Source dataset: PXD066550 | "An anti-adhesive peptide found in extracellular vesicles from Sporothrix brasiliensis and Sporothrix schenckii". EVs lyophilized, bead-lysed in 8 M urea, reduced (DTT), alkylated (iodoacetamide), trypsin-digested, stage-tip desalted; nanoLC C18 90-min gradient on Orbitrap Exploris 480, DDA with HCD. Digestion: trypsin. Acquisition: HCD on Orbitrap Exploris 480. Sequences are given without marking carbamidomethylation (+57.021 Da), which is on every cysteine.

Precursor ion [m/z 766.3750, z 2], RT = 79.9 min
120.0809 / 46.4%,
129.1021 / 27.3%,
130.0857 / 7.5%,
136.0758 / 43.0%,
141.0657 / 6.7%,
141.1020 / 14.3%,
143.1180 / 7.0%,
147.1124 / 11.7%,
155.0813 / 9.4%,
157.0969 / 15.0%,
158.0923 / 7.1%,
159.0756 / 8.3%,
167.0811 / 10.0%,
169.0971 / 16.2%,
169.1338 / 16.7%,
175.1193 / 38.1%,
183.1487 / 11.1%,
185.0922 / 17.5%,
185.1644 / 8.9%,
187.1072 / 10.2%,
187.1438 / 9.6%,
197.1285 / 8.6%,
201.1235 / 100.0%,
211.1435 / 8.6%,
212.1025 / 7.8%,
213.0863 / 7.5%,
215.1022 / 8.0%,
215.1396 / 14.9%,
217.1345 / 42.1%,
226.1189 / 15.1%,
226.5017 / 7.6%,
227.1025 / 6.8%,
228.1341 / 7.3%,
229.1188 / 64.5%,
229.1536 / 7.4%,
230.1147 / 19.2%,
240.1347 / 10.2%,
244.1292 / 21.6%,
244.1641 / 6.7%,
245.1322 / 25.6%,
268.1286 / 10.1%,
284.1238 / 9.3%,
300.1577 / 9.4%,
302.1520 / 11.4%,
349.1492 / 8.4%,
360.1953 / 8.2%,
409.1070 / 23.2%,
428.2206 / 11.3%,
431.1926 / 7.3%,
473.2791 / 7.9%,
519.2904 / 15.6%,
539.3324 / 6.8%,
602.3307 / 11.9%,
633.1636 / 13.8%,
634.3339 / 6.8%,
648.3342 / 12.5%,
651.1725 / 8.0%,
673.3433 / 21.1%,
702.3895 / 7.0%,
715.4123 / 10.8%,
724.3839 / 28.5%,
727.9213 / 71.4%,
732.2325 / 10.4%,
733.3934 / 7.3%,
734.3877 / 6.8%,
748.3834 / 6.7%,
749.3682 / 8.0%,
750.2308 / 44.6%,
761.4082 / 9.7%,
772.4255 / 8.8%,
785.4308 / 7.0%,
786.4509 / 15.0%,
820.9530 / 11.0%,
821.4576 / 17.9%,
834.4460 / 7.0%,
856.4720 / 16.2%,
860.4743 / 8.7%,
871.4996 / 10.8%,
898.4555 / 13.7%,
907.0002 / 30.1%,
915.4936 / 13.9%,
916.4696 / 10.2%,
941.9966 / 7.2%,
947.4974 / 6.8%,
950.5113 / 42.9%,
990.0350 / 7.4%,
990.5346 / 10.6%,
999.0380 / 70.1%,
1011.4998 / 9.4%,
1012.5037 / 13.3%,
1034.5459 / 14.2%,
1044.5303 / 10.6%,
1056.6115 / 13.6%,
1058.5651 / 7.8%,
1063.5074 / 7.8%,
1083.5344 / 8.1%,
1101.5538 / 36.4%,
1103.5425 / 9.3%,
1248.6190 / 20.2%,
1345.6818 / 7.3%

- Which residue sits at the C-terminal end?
  It is arginine (R).

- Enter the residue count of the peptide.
  Residues: 14.

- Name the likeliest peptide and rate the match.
  GEPFGEEALELANR
Match confidence: secure

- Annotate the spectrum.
  120.0809 → imm(F)
158.0923 → y1-NH3
159.0756 → a2
175.1193 → y1
284.1238 → b3
360.1953 → y3
431.1926 → b4
473.2791 → y4
602.3307 → y5
673.3433 → y12^2
715.4123 → y6
786.4509 → y7
898.4555 → y8-NH3
915.4936 → y8
1044.5303 → y9
1083.5344 → y10-H2O
1101.5538 → y10
1248.6190 → y11
1345.6818 → y12

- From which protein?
  Probable endonuclease LCL3 (SEUCBS140593_007070, A0ABP0CB96, Sporothrix eucalyptigena), residues 528 to 541.

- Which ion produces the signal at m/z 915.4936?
  The peak at m/z 915.4936 is y8: the last 8 residues (EALELANR), charge 1+.